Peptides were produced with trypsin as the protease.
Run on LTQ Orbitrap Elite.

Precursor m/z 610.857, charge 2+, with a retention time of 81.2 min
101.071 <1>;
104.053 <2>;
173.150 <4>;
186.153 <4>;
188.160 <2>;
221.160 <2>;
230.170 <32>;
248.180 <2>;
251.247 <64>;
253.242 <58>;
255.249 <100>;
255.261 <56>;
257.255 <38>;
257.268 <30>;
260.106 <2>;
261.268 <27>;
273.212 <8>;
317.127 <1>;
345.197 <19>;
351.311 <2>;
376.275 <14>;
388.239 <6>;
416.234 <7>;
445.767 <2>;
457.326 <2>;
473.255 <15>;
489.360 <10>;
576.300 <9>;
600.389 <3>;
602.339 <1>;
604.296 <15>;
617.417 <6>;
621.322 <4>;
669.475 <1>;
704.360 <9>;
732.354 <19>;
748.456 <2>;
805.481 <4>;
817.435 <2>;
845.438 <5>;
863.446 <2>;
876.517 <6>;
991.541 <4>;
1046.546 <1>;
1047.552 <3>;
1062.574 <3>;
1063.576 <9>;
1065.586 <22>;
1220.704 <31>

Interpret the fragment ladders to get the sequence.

Since the precursor at m/z 610.857 has charge 2+, its neutral mass is 1219.699 Da.

Stepping through the y ions from the C-terminus, beginning from water plus a proton (19.018):
y1 376.275: +357.257 = K(+229.16)
y2 489.360: +113.085 = L/I
y3 617.417: +128.057 = Q
y4 748.456: +131.039 = M
y5 805.481: +57.025 = G
y6 876.517: +71.036 = A
From the final y ion to the whole peptide (MH+): 344.19 = D with the terminal +229.16

b series from the N-terminal end, starting value H+ (1.007):
b1 345.197: +344.190 = D with the terminal +229.16
b2 416.234: +71.037 = A
b3 473.255: +57.021 = G
b4 604.296: +131.041 = M
b5 732.354: +128.058 = Q
b6 845.438: +113.084 = L/I
Going from the last b ion to the whole peptide (MH+ minus water): 357.26 = K(+229.16)

Result: [+229.1629]-DAGMQLK[+229.1629], 1219.700 Da (calculated). The masses do not tell L from I, so that choice is not read from the ladders.

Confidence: 0.99
Ions assigned: {"immonium Q": 101.071, "immonium M": 104.053, "whole tag": 230.170, "b1": 345.197, "y1": 376.275, "a2": 388.239, "b2": 416.234, "b3": 473.255, "y2": 489.360, "a4": 576.300, "y3-NH3": 600.389, "p-NH3++": 602.339, "b4": 604.296, "y3": 617.417, "a5": 704.360, "b5": 732.354, "y4": 748.456, "y5": 805.481, "b6": 845.438, "y6": 876.517, "p": 1220.704}